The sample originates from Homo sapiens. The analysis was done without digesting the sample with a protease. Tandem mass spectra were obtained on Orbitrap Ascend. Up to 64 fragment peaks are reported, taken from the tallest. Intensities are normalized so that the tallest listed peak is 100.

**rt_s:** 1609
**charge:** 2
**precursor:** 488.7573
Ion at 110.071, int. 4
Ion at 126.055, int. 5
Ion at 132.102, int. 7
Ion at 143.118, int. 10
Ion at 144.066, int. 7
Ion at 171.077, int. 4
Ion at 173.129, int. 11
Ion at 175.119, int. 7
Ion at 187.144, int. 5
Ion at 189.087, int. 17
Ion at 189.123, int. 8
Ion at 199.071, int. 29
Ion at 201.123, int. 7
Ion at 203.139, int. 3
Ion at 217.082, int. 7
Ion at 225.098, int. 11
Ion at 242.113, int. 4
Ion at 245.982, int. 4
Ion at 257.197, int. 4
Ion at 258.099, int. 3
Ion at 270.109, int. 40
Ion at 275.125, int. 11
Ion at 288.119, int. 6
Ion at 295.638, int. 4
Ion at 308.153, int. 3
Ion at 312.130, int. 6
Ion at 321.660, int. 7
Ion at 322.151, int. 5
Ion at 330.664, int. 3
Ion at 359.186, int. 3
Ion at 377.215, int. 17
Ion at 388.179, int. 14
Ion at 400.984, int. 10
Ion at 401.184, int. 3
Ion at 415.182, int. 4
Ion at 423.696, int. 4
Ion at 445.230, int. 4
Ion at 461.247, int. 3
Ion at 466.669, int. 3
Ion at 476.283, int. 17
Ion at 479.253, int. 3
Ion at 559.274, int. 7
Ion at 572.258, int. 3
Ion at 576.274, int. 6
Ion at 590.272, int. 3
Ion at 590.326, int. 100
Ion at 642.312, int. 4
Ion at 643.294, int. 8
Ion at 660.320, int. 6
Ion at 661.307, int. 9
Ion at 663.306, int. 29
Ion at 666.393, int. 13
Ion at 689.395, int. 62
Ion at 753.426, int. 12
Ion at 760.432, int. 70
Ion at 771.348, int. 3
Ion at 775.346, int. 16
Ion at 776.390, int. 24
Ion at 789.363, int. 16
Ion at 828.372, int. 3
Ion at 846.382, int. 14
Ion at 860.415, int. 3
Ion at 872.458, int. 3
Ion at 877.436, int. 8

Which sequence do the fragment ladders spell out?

The neutral mass of the precursor (m/z 488.7573, 2+) is 975.500 Da.

From the C-terminus, the y series, with water plus one proton (19.018) as its origin:
y1 175.119: +156.101 = R
y3 377.215: +202.096 = a mass that would fit A + M, or C + V, or T + T
y4 476.283: +99.068 = V
y5 590.326: +114.043 = N
y6 689.395: +99.069 = V
y7 760.432: +71.037 = A
Subtracting the last y ion from MH+: 216.08 = a mass that would fit C + L/I, or D + T, or E + S

Beginning at a proton (1.007), read the b ions from the N-terminus:
b2 217.082: +216.075 = a mass that would fit C + L/I, or D + T, or E + S
b3 288.119: +71.037 = A

So far the sequence reads [gap 216.075]AVNV[gap 202.096]R, with masses in place of the unread parts.

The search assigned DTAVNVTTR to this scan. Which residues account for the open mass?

Gap 216.075 -> DT (216.075)
Gap 202.096 -> TT (202.095)
Peptide mass: 975.499 Da (calculated).

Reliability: confident, 99%
Fragment assignments:
y1	175.119
y3	377.215
y4	476.283
y5	590.326
y6	689.395
y7	760.432
b2	217.082
b3	288.119
b2-H2O	199.071
b3-H2O	270.109
a2	189.087
int(VT-CO)	173.129
int(VT)	201.123
Another precursor seems to contribute: HHIDSANAL/2 at m/z 489.24, with y1 132.102, y2 203.139, b2 275.125, b5 590.272, b6 661.307, b7 775.346, b8 846.382